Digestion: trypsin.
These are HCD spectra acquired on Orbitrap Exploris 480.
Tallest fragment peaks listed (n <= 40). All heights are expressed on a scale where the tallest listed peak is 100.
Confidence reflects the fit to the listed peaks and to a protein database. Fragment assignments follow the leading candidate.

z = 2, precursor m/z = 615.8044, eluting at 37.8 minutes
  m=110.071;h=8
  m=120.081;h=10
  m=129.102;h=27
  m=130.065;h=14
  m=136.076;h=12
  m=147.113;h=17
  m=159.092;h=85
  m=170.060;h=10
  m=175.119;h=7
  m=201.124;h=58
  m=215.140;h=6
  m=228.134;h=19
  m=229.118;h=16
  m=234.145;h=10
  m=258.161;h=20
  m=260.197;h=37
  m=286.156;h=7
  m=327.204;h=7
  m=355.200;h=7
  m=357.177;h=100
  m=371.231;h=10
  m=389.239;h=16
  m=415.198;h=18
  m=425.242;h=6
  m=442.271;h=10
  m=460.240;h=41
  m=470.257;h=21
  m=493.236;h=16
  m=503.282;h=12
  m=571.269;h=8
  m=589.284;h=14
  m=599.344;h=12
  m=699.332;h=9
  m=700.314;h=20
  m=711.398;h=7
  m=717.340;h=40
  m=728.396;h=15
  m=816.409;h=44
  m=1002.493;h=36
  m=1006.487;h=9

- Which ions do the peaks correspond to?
  y1	147.113
y2	234.145
y4	460.240
y5	589.284
y6	717.340
y7	816.409
y8	1002.493
b2	229.118
b3	415.198
y1-H2O	129.102
y5-H2O	571.269
y6-H2O	699.332
y6-NH3	700.314
y8-NH3++	493.236
a2	201.124
int. VQ	228.134
int. WV-CO	258.161
int. WV	286.156
int. VQE	357.177
W immonium	159.092

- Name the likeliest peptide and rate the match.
  DIWVQEPESK
ID confidence: 99%

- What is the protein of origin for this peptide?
  Amine oxidase [flavin-containing] A (Maoa, Q64133), residues 470 to 479.